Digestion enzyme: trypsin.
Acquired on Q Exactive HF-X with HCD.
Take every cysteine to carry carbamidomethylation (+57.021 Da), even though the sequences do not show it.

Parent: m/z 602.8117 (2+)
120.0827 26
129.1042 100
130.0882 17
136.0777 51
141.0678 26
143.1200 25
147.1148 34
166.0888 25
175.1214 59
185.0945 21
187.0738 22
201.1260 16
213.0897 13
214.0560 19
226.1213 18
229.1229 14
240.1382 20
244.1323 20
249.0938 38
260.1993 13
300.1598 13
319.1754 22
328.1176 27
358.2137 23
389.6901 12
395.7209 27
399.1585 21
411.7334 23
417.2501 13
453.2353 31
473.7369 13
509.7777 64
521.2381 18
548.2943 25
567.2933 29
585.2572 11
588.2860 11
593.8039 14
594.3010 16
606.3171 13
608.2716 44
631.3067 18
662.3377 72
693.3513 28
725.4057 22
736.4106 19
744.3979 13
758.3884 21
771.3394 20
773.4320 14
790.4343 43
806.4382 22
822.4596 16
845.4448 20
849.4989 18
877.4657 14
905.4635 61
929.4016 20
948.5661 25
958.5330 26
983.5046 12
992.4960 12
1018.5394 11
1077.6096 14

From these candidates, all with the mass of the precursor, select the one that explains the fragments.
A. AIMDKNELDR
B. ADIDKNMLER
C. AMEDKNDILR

B.

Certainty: 99%
Annotation: 175.1214 = y(1)+, 417.2501 = y(3)+, 548.2943 = y(4)+, 662.3377 = y(5)+, 790.4343 = y(6)+, 395.7209 = y(6)++, 905.4635 = y(7)+, 453.2353 = y(7)++, 1018.5394 = y(8)+, 509.7777 = y(8)++, 567.2933 = y(9)++, 187.0738 = b(2)+, 300.1598 = b(3)+, 771.3394 = b(7)-NH3+, 593.8039 = prec-H2O++, 594.3010 = prec-NH3++
Another precursor seems to contribute: KEVLANGAYLK/2 at m/z 603.36, with 147.1148 = y(1)+, 260.1993 = y(2)+, 736.4106 = y(7)+, 849.4989 = y(8)+, 948.5661 = y(9)+, 1077.6096 = y(10)+